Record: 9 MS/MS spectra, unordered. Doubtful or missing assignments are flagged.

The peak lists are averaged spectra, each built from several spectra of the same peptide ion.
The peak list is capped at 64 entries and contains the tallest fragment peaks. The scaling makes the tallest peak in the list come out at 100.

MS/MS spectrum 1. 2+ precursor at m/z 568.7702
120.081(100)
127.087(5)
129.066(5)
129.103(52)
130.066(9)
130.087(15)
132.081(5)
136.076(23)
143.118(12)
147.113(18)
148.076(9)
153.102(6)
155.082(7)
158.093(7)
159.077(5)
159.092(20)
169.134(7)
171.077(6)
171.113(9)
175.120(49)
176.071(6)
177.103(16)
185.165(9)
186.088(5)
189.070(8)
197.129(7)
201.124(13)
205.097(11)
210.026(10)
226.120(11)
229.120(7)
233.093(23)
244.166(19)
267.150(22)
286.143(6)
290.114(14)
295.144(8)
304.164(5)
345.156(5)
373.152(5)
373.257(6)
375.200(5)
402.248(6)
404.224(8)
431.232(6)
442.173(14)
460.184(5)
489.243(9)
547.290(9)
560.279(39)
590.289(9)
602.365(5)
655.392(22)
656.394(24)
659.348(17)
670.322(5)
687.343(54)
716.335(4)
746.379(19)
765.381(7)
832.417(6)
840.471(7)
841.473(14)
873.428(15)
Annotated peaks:
m/z 175.120: y1 +R
m/z 304.164: y2 +E
m/z 375.200: y3 +A
m/z 489.243: y4 +N
m/z 560.279: y5 +A
m/z 659.348: y6 +V
m/z 746.379: y7 +S
m/z 176.071: b1 +(+27.99)-F
m/z 233.093: b2 +G
m/z 290.114: b3 +G
m/z 158.093: y1-NH3
m/z 373.152: b4-H2O
m/z 460.184: b5-H2O
m/z 148.076: a1
m/z 205.097: a2
m/z 120.081: imm(F)
Likeliest peptide: (+27.99)-FGGTSVANAER (0.98)
Calculated mass: 1135.5258 Da | Matched intensity: 36%

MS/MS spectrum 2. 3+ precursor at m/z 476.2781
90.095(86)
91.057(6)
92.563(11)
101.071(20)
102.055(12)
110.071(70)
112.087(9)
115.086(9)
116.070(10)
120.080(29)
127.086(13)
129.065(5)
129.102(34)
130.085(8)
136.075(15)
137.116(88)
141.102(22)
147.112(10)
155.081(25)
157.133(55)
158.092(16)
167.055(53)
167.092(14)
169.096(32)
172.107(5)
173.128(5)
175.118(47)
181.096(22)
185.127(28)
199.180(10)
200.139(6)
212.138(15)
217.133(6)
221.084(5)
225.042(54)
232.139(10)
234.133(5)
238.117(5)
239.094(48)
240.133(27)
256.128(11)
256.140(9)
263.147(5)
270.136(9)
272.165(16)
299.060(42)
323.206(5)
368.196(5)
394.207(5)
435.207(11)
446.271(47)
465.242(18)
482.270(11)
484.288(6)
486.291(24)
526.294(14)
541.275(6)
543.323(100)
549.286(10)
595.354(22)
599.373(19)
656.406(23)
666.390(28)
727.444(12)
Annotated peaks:
m/z 175.118: y1 +R
m/z 446.271: y4 +GTI
m/z 543.323: y5 +P
m/z 272.165: y5²⁺
m/z 656.406: y6 +I
m/z 727.444: y7 +A
m/z 185.127: b2 +AL
m/z 158.092: y1-NH3
m/z 526.294: y5-NH3
m/z 482.270: b9-H2O²⁺
m/z 157.133: a2
m/z 238.117: int(PGT-H2O)
m/z 256.128: int(PGT)
m/z 101.071: imm(Q)
m/z 112.087: imm(R-NH3)
Likeliest peptide: ALQAM(+57.02)KAIPGTIR (0.60); or ALQAMK(+57.02)AIPGTIR (0.40)
Localization is not certain.

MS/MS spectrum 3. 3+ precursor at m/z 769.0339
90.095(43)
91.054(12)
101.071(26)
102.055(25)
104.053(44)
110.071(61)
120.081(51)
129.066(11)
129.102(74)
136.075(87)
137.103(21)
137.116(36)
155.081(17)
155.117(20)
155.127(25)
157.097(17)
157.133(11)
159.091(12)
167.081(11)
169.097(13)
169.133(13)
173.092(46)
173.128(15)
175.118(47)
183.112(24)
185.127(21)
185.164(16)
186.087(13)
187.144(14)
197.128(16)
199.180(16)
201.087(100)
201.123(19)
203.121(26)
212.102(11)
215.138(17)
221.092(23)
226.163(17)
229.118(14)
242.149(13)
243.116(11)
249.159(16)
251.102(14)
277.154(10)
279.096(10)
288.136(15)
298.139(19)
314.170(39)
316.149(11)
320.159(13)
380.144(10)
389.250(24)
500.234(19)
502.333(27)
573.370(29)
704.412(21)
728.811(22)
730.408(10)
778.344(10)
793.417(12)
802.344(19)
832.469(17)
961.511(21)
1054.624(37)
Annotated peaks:
m/z 110.071: y2²⁺ +AK(+0.98)
m/z 201.087: b2 +AE
m/z 314.170: b3 +L
m/z 201.123: y2-H2O
m/z 173.092: a2
m/z 320.159: int(YGV)
m/z 102.055: imm(E)
m/z 120.081: imm(F)
m/z 136.075: imm(Y)
Likeliest peptide: AELLYGVIDN(+0.98)SDFYRN(+0.98)DVAK(+0.98) (0.30); or AELLYGVIDNSDFYR(+0.98)N(+0.98)DVAK(+0.98) (0.15); or AELLYGVIDN(+0.98)SDFYR(+0.98)NDVAK(+0.98) (0.10); or another sequence or form (0.45)
Localization is not certain.

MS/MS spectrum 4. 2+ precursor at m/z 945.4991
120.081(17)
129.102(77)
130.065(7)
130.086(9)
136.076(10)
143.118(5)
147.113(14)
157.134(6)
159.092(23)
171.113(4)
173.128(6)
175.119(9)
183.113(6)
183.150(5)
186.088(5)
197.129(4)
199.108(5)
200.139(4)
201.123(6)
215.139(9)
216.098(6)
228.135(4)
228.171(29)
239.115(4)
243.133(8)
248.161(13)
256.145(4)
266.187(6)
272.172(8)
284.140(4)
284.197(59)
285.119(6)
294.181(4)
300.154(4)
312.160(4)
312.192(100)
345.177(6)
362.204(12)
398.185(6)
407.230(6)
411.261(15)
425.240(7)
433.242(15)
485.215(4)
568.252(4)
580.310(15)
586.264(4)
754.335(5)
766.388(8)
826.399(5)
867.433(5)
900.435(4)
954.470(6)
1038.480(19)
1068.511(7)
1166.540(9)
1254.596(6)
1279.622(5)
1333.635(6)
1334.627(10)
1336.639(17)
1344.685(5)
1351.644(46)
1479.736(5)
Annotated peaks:
m/z 147.113: y1 +K
m/z 248.161: y2 +T
m/z 362.204: y3 +N
m/z 433.242: y4 +A
m/z 580.310: y5 +F
m/z 766.388: y6 +W
m/z 867.433: y7 +T
m/z 954.470: y8 +S
m/z 1068.511: y9 +N
m/z 1254.596: y10 +W
m/z 1351.644: y11 +P
m/z 1479.736: y12 +K
m/z 199.108: b2 +(+27.99)-LG
m/z 312.192: b3 +I
m/z 411.261: b4 +V
m/z 129.102: y1-H2O
m/z 130.086: y1-NH3
m/z 345.177: y3-NH3
m/z 1333.635: y11-H2O
m/z 1334.627: y11-NH3
m/z 294.181: b3-H2O
m/z 171.113: a2
m/z 284.197: a3
m/z 186.088: int(AN)
m/z 216.098: int(NT)
m/z 228.171: int(VK)
m/z 256.145: int(PW-CO)
m/z 284.140: int(PW)
m/z 398.185: int(PWN)
m/z 485.215: int(PWNS)
m/z 586.264: int(PWNST)
m/z 120.081: imm(F)
m/z 159.092: imm(W)
Likeliest peptide: (+27.99)-LGIVKPWNSTWFANTK (0.99)
Calculated mass: 1888.9836 Da | Matched intensity: 73%

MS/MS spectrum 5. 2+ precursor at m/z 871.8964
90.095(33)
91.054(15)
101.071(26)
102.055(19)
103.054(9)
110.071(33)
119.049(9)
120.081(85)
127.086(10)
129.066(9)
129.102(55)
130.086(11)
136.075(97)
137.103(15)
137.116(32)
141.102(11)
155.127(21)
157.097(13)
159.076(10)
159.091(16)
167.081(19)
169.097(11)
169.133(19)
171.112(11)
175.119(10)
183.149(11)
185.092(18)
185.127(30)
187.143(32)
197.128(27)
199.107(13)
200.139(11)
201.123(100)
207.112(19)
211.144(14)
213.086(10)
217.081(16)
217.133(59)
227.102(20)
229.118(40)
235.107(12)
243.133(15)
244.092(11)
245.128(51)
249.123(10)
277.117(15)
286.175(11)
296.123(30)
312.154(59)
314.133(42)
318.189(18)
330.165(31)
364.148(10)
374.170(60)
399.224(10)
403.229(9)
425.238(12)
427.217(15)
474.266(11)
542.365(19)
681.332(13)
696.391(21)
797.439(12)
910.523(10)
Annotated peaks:
m/z 155.127: y1 +K(+8.01)
m/z 318.189: y2 +Y
m/z 681.332: y5 +SEF
m/z 229.118: b2 +DI
m/z 330.165: b3 +T
m/z 137.116: y1-H2O
m/z 312.154: b3-H2O
m/z 425.238: b4-H2O
m/z 201.123: a2
m/z 286.175: int(TLA)
m/z 364.148: int(SEF)
m/z 102.055: imm(E)
m/z 120.081: imm(F)
m/z 136.075: imm(Y)
Likeliest peptide: DITLAMDC(+57.02)AASEFYK(+8.01) (0.90)
Calculated mass: 1741.7783 Da | Matched intensity: 36%

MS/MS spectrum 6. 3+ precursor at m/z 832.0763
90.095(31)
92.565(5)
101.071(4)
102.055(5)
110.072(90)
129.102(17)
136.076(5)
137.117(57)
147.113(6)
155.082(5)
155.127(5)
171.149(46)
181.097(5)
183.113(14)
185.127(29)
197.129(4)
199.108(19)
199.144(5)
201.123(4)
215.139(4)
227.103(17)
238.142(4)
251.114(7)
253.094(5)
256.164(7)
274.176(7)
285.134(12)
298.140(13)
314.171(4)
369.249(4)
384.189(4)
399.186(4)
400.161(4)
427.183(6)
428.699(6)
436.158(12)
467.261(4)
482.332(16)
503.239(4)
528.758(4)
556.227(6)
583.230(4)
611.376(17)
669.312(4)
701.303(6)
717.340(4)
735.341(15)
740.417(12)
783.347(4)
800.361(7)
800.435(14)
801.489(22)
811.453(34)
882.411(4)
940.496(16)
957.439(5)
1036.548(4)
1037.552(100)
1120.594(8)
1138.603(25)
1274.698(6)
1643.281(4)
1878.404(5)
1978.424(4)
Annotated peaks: none made
Likeliest peptide: unidentified

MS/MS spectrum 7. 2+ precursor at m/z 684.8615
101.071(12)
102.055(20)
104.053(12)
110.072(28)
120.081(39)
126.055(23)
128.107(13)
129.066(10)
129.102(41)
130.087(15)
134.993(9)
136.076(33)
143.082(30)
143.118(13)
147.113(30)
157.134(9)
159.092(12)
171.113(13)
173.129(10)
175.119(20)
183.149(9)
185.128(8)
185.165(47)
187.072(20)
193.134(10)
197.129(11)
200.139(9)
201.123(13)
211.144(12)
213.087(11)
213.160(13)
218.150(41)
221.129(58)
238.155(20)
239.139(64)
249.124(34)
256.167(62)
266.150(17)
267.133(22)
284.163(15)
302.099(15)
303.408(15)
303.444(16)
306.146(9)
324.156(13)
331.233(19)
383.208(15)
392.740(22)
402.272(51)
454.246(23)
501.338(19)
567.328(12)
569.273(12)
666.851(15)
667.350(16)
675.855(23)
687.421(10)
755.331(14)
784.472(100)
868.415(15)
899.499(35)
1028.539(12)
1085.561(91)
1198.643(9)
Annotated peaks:
m/z 147.113: y1 +K
m/z 218.150: y2 +A
m/z 331.233: y3 +I
m/z 402.272: y4 +A
m/z 501.338: y5 +V
m/z 687.421: y6 +W
m/z 784.472: y7 +P
m/z 392.740: y7²⁺
m/z 899.499: y8 +D
m/z 1028.539: y9 +E
m/z 1085.561: y10 +G
m/z 1198.643: y11 +L
m/z 284.163: b2 +(+42.01)-QL
m/z 129.102: y1-H2O
m/z 130.087: y1-NH3
m/z 200.139: y2-H2O
m/z 201.123: y2-NH3
m/z 266.150: b2-H2O
m/z 267.133: b2-NH3
m/z 324.156: b3-NH3
m/z 143.082: a1
m/z 256.167: a2
m/z 675.855: prec-H2O²⁺
m/z 143.118: int(LG-CO)
m/z 157.134: int(AI-CO)
m/z 171.113: int(LG)
m/z 185.128: int(AI)
m/z 187.072: int(GE)
m/z 213.087: int(DP)
m/z 302.099: int(GED)
m/z 383.208: int(PWV)
m/z 454.246: int(PWVA)
m/z 567.328: int(PWVAI)
m/z 101.071: imm(Q)
m/z 102.055: imm(E)
m/z 159.092: imm(W)
Likeliest peptide: (+42.01)-QLGEDPWVAIAK (0.99)
Calculated mass: 1367.7085 Da | Matched intensity: 60%

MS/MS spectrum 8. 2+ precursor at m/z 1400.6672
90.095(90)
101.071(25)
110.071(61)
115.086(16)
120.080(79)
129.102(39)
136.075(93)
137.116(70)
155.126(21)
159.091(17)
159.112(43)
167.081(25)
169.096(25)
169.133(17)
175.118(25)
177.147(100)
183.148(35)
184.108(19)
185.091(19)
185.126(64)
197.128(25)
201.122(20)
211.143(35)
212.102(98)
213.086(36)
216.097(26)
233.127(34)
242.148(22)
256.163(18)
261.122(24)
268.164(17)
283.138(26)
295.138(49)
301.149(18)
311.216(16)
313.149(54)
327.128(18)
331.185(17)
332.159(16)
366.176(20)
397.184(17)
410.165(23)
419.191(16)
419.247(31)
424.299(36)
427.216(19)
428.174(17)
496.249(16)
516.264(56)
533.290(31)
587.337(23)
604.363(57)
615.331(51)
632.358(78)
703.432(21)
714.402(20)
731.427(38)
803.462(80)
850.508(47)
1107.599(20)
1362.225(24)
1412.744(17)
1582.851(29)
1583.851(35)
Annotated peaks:
m/z 169.096: b2-NH3
m/z 283.138: b3-NH3
m/z 120.080: imm(F)
Likeliest peptide: KGNANVVF(+47.98)FDGITAGEK(+47.98)DFSTLVAR(+47.98) (0.60); or another sequence or form (0.40)

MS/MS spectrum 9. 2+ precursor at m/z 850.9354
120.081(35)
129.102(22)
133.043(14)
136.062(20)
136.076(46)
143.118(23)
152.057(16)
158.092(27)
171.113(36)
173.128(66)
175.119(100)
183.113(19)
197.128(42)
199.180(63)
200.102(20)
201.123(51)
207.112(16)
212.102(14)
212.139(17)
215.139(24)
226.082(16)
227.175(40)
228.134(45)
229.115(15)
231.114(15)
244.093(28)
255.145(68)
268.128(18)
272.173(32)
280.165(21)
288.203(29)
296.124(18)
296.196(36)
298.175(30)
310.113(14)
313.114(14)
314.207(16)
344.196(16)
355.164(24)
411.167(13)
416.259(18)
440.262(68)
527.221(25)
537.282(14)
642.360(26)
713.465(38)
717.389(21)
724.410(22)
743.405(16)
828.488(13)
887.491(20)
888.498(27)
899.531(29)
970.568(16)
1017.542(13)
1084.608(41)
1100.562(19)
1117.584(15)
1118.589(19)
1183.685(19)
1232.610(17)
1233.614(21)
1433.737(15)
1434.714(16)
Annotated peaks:
m/z 175.119: y1 +R
m/z 713.465: y6
m/z 828.488: y7 +D
m/z 899.531: y8 +A
m/z 970.568: y9 +A
m/z 1084.608: y10 +N
m/z 1183.685: y11 +V
m/z 158.092: y1-NH3
m/z 201.123: a2
m/z 133.043: imm(C(cam))
Likeliest peptide: IN(+0.98)EC(+57.02)VNAADLQLLAR (0.99)
Calculated mass: 1699.8563 Da | Matched intensity: 20%

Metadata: Sample source (organism): Escherichia coli. Fragmentation technique: HCD.